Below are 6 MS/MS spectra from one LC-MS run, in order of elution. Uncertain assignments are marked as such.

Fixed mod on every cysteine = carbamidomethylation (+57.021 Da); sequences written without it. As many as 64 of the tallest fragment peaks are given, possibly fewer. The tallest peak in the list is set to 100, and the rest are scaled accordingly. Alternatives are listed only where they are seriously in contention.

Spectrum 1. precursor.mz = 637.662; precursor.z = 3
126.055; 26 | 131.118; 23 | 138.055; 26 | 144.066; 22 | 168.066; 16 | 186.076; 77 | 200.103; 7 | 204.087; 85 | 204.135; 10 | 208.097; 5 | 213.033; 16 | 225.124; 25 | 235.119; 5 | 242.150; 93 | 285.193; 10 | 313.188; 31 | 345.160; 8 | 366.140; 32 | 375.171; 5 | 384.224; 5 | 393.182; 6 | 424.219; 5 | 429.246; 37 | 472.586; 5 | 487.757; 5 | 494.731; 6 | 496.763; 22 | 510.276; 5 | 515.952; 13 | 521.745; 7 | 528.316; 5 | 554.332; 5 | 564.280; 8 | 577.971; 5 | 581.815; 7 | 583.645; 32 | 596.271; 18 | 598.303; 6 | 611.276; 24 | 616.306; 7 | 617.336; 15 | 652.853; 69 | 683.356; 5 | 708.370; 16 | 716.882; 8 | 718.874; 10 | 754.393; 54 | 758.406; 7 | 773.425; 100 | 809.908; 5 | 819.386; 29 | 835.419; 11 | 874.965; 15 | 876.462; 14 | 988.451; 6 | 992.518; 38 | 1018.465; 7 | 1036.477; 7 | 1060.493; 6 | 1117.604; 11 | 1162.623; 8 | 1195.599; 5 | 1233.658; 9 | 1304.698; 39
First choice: LQAAGLPHT[+365.1322]EVPQGK
Match probability: 90%
Calculated monoisotopic mass: 1909.9633 Da
Matched intensity: 73%
Fragment matches: Y0²⁺ (773.425), b2 (242.150), oxonium HexNAc (204.087), oxonium HexNAc-H2O (186.076), y13²⁺ (652.853), y13 (1304.698), y9 (992.518), y4 (429.246), Y1³⁺ (583.645), oxonium HexHexNAc (366.140), b3 (313.188), oxonium HexNAc fragment (138.055), b2-NH3 (225.124), oxonium HexNAc fragment (144.066), y9²⁺ (496.763), y14-NH3²⁺ (708.370), oxonium HexNAc-2H2O (168.066), Y1²⁺ (874.965), y12²⁺ (617.336), Y0³⁺ (515.952), b11 (1117.604), a3 (285.193), y2 (204.135), y12 (1233.658), y11 (1162.623), PHTEV internal (564.280), y14²⁺ (716.882), y11²⁺ (581.815), y7 (758.406), QA internal (200.103), PH internal (235.119), b4 (384.224), y5 (528.316), b6 (554.332), b5-NH3 (424.219), y9-H2O²⁺ (487.757)

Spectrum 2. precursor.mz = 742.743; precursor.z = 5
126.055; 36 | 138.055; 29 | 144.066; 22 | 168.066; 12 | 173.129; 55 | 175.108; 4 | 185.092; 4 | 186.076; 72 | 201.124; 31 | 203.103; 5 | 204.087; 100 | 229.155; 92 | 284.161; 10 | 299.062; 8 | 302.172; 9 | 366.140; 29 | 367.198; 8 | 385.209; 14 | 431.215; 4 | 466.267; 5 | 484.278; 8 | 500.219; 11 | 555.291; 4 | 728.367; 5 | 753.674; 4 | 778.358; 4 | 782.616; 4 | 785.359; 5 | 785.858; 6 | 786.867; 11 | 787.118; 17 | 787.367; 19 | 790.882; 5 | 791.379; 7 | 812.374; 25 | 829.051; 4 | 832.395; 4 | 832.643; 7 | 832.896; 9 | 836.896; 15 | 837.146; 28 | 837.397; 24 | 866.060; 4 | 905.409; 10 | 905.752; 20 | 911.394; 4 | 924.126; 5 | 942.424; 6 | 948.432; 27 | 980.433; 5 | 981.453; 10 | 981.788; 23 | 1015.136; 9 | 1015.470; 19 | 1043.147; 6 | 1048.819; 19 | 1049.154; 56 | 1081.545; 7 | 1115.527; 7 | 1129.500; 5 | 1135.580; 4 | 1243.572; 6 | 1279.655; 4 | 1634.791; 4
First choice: no peptide assigned

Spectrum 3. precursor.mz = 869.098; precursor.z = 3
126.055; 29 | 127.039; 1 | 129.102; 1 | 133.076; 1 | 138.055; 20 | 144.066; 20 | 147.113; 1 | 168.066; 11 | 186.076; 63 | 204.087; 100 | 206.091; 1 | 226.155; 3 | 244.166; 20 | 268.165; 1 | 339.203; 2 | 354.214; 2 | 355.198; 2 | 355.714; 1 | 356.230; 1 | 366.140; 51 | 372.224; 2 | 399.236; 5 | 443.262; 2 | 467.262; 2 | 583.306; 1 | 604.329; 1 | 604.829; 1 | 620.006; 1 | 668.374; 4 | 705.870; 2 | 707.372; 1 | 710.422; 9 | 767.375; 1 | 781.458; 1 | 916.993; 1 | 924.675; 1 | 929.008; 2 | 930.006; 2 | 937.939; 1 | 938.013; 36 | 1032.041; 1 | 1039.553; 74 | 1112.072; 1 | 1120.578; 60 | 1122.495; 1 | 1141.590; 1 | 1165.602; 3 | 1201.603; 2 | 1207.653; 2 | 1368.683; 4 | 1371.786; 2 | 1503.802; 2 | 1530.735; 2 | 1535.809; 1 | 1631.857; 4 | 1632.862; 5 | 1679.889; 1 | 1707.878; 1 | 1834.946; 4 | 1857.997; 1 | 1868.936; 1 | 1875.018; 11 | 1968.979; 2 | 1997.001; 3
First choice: RLEPTAPPTMAPGLAQPK and O-linked sugar of composition HexNAc2Hex2 (+730.264 Da), position not fixed by the fragments
Match probability: 90%
Fragment matches: oxonium HexNAc (204.087), Y1²⁺ (1039.553), oxonium HexNAc-H2O (186.076), oxonium HexHexNAc (366.140), Y0²⁺ (938.013), y2 (244.166), oxonium HexNAc fragment (138.055), oxonium HexNAc fragment (144.066), oxonium HexNAc-2H2O (168.066), Y0 (1875.018), y7 (710.422), b16+i (1632.862), b3 (399.236), b6 (668.374), b16 (1631.857), b11 (1165.602), y2-H2O (226.155), PGLAQ internal (467.262), y3-NH3 (355.198), b15 (1503.802), y4 (443.262), y12 (1207.653), y3 (372.224), y3-H2O (354.214), APGL internal (339.203), y1-H2O (129.102), y8 (781.458), PGL internal (268.165), y7²⁺ (355.714), y12²⁺+i (604.829), y12²⁺ (604.329), y1 (147.113), b11²⁺ (583.306)

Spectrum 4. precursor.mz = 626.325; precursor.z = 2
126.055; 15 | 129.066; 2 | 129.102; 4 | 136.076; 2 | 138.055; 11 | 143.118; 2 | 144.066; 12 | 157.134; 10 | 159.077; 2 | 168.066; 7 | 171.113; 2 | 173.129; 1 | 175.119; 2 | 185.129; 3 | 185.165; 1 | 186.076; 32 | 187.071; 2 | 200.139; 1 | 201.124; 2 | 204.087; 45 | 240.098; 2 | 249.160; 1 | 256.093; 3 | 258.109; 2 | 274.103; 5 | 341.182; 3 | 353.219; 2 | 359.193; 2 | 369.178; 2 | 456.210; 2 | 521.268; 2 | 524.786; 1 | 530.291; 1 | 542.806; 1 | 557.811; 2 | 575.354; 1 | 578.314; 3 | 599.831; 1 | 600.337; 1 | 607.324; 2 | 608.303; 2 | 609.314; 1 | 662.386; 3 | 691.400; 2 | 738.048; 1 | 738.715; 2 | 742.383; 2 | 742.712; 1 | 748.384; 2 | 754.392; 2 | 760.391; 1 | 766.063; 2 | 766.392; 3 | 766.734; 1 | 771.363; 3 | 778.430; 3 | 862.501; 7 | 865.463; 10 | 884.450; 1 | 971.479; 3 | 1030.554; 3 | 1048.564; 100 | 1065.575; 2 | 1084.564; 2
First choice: ADSLSSLVTR with O-linked sugar of composition HexNAc1 (+203.079 Da) (unlocalised)
Match probability: 90%
Fragment matches: Y0 (1048.564), oxonium HexNAc (204.087), oxonium HexNAc-H2O (186.076), oxonium HexNAc fragment (144.066), oxonium HexNAc fragment (138.055), y8 (862.501), oxonium HexNAc-2H2O (168.066), b3 (274.103), b3-H2O (256.093), y6 (662.386), b4-H2O (369.178), b2 (187.071), SL internal (201.124), y1 (175.119), b5-H2O (456.210), a2 (159.077), SL-CO internal (173.129), Y0²⁺ (524.786), y5 (575.354)

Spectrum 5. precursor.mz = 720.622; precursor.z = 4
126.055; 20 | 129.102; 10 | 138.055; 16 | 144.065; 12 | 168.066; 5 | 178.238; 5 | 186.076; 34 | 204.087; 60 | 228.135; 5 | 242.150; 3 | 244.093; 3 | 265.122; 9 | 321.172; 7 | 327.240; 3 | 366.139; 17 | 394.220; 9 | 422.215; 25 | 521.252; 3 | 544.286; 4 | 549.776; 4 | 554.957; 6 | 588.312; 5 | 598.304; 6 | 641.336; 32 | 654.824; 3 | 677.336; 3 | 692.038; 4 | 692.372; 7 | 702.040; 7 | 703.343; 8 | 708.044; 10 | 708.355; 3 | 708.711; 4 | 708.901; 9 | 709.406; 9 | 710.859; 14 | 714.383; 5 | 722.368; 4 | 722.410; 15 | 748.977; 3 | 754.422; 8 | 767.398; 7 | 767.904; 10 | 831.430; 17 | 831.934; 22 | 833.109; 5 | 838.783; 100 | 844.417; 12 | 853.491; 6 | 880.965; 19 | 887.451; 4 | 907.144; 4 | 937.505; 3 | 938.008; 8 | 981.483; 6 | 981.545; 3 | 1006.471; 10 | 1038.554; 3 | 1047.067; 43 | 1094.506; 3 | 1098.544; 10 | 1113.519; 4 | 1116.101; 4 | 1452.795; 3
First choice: GNIHPPRDPNPPQLQVLPS[+365.1322]GAGPR
Match probability: 90%
Calculated monoisotopic mass: 2878.4573 Da
Matched intensity: 73%
Fragment matches: Y0³⁺ (838.783), oxonium HexNAc (204.087), y20²⁺ (1047.067), oxonium HexNAc-H2O (186.076), y7 (641.336), b4 (422.215), b15²⁺+i (831.934), b16²⁺ (880.965), b15²⁺ (831.430), oxonium HexHexNAc (366.139), oxonium HexNAc fragment (138.055), b13²⁺ (710.859), oxonium HexNAc fragment (144.065), b10 (1098.544), b14²⁺+i (767.904), y14²⁺+i (709.406), y14²⁺ (708.901), a4 (394.220), y8 (754.422), b14²⁺ (767.398), y7²⁺ (321.172), b11²⁺ (598.304), y9 (853.491), NI internal (228.135), oxonium HexNAc-2H2O (168.066), b8 (887.451), b10²⁺ (549.776), y6 (544.286), b17²⁺ (937.505), QL internal (242.150), PPRDPN internal (677.336), y10 (981.545), y20-NH3²⁺ (1038.554)

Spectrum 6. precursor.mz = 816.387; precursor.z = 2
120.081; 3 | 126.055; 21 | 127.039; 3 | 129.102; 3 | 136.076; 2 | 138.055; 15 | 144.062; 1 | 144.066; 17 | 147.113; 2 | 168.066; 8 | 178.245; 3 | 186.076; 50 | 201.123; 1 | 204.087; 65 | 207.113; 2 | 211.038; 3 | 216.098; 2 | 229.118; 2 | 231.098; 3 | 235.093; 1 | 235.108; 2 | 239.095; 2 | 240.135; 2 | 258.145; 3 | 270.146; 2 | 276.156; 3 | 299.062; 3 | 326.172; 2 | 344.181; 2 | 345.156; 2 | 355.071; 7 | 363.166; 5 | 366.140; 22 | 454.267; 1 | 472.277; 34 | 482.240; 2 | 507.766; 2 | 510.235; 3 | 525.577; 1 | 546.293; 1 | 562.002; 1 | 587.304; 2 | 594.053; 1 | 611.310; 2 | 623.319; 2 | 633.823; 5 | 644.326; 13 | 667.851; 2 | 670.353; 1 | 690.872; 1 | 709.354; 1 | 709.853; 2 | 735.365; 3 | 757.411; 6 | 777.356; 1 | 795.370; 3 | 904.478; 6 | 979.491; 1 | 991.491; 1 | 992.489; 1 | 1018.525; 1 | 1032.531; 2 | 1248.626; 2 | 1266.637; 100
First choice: FS[+365.1322]QFLGDPVEK
Match probability: 90%
Calculated monoisotopic mass: 1630.7614 Da
Matched intensity: 84%
Fragment matches: Y0 (1266.637), oxonium HexNAc (204.087), oxonium HexNAc-H2O (186.076), y4 (472.277), oxonium HexHexNAc (366.140), oxonium HexNAc fragment (144.066), oxonium HexNAc fragment (138.055), y6 (644.326), oxonium HexNAc-2H2O (168.066), y7 (757.411), y8 (904.478), Y0²⁺ (633.823), b3 (363.166), b4 (510.235), y2-H2O (258.145), immonium F (120.081), y2 (276.156), b7 (795.370), Y1²⁺ (735.365), y1-H2O (129.102), b5 (623.319), y5 (587.304), PVE internal (326.172), a2 (207.113), a4 (482.240), VE internal (229.118), b3-H2O (345.156), b2 (235.108), y9 (1032.531), y9-H2O²⁺ (507.766), y1 (147.113), SQ internal (216.098), y4-H2O (454.267), b7-H2O (777.356), b9+i (992.489), b9 (991.491), VE-CO internal (201.123)

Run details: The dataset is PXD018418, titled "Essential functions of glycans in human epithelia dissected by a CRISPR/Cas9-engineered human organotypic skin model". In terms of species, the sample is from Homo sapiens. Sample conditions: run type: fraction series; strain: N/TERT-1 keratinocytes; material: cells; medium: Keratinocyte Serum-free Medium; extract: Jacalin LWAC O-GalNAc glycopeptide enrichment after neuraminidase; fraction: high pH fraction 3. Digest: trypsin. The mass spectrometer used for acquisition was Orbitrap Fusion Lumos.